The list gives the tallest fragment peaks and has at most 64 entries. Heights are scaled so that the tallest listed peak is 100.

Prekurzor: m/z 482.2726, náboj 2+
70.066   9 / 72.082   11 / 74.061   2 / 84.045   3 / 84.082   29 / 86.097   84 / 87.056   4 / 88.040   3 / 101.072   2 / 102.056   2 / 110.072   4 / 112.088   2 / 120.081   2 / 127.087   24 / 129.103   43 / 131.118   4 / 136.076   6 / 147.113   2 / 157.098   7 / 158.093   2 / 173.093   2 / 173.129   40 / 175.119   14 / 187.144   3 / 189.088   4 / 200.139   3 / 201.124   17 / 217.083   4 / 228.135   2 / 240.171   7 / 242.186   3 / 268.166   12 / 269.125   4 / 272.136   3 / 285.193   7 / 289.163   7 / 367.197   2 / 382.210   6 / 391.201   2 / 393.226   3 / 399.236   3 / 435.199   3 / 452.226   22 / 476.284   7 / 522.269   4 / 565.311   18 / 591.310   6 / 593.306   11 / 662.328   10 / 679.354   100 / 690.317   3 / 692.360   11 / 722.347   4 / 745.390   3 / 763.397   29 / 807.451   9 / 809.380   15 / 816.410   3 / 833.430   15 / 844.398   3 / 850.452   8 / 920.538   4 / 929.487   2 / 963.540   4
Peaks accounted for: 175.12 y1 +R, 289.16 y2 +N, 452.23 y3 +Y, 565.31 y4 +L, 679.35 y5 +N, 850.45 y6 +K(carb), 285.19 b2 +LK(carb), 399.24 b3 +N, 158.09 y1-NH3, 272.14 y2-NH3, 435.20 y3-NH3, 662.33 y5-NH3, 833.43 y6-NH3, 268.17 b2-NH3, 382.21 b3-NH3, 963.54 p, 200.14 internal NL-CO, 228.14 internal NL, 391.20 internal NLY, 86.10 L/I immonium, 87.06 N immonium, 112.09 R-NH3 immonium, 136.08 Y immonium
Best hit: LK(carb)NLYNR
Conf.: probable, 85%
Alternative assignments: another sequence or form (unlikely, 15%)
Bond coverage: 6 of 6
Protein match: Protein FdhE homolog (fdhE, A0A377LQ54)
Location: 30-36
Species: Enterobacter cloacae
Precursor neutral mass: 962.531 Da
Stretches of unproven order: none

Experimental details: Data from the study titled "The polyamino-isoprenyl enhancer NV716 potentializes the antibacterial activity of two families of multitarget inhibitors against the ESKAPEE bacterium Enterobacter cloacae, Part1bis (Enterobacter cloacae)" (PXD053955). Species sampled: Enterobacter cloacae. Sample conditions: strain: ATCC 23355; material: cell lysate; extract: streptavidin enrichment of click-labelled proteins. The peptides come from proteins digested with trypsin. Analysis was carried out on Q Exactive Plus. Fragment m/z values are singly charged equivalents where a charge could be assigned, and as recorded otherwise.